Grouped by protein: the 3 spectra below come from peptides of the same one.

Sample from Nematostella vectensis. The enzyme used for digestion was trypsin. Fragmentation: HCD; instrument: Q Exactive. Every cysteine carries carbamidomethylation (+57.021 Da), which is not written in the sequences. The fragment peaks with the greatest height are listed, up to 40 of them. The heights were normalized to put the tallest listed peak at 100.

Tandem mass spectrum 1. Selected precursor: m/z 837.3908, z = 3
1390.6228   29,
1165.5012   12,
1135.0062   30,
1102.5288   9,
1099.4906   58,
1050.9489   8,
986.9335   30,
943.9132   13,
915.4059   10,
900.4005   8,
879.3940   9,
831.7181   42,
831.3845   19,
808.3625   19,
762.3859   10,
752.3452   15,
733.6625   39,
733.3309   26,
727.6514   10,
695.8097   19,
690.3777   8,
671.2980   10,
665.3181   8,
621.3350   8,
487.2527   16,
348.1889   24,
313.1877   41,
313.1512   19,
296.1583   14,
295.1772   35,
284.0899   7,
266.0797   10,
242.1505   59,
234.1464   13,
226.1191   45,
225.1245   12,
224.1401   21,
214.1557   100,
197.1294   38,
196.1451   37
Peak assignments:
mz,ion
234.15,y2 +SK
348.19,y3 +N
665.32,y6 +TTD
752.35,y7 +S
915.41,y8 +Y
1165.50,y10 +SY
1390.62,y12 +PQ
695.81,y12^2
986.93,y18^2
1050.95,y19^2 +Q
1099.49,y20^2 +P
733.33,y20^3
1135.01,y21^2 +A
242.15,b2 +QI
313.19,b3 +A
224.14,b2-H2O
225.12,b2-NH3
295.18,b3-H2O
296.16,b3-NH3
1102.53,b11-H2O
214.16,a2
831.38,prec-H2O^3
831.72,prec-NH3^3
226.12,internal PQ
313.15,internal PQS
733.66,y20^3 isotope
Putative peptide: QIAPQSSGVDHPQSYYSTTDNSK [0.99]

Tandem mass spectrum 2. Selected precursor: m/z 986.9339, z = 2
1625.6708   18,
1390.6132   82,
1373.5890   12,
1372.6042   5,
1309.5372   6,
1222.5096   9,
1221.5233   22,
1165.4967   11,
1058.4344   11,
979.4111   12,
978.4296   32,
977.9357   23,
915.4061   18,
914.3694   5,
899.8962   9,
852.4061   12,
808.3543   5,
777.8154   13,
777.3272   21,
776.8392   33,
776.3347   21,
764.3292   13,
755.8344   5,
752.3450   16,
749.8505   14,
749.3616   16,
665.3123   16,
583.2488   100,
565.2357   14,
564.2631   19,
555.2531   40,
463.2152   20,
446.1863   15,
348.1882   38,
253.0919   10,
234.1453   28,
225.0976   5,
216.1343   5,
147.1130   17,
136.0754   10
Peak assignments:
mz,ion
147.11,y1 +K
234.15,y2 +S
348.19,y3 +N
463.22,y4 +D
564.26,y5 +T
665.31,y6 +T
752.35,y7 +S
915.41,y8 +Y
1165.50,y10 +SY
1390.61,y12 +PQ
764.33,y13^2 +H
899.90,y16^2 +GVD
446.19,b5
583.25,b6 +H
808.35,b8 +PQ
1221.52,b11 +SYY
755.83,b14^2 +STT
1625.67,b15 +D
216.13,y2-H2O
1372.60,y12-H2O
1373.59,y12-NH3
565.24,b6-H2O
555.25,a6
977.94,prec-H2O^2
978.43,prec-NH3^2
225.10,internal DH-CO
253.09,internal DH
136.08,immonium Y
Putative peptide: SSGVDHPQSYYSTTDNSK [0.99]

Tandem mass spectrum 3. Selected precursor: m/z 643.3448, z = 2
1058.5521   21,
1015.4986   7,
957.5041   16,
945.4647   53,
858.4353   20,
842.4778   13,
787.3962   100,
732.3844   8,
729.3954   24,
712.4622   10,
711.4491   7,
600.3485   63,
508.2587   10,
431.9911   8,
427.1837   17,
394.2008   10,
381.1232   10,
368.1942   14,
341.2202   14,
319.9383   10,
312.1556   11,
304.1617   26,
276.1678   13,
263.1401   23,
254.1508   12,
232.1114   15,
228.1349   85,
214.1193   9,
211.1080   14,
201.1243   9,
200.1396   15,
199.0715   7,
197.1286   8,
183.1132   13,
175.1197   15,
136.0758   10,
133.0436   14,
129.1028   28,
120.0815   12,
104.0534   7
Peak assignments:
mz,ion
175.12,y1 +R
304.16,y2 +E
787.40,y7
394.20,y7^2
858.44,y8 +A
945.46,y9 +S
1058.55,y10 +L
228.13,b2 +IN
341.22,b3 +L
211.11,b2-NH3
200.14,a2
183.11,internal LS-H2O
201.12,internal LS
Putative peptide: INLSAPGTIDER [0.99]

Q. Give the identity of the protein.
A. Uncharacterized protein (NEMVEDRAFT_v1g167354, A7S7E1).

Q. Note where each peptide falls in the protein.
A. INLSAPGTIDER (170-181), QIAPQSSGVDHPQSYYSTTDNSK (319-341), SSGVDHPQSYYSTTDNSK (324-341).

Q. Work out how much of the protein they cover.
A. 35 of its 656 residues (5%).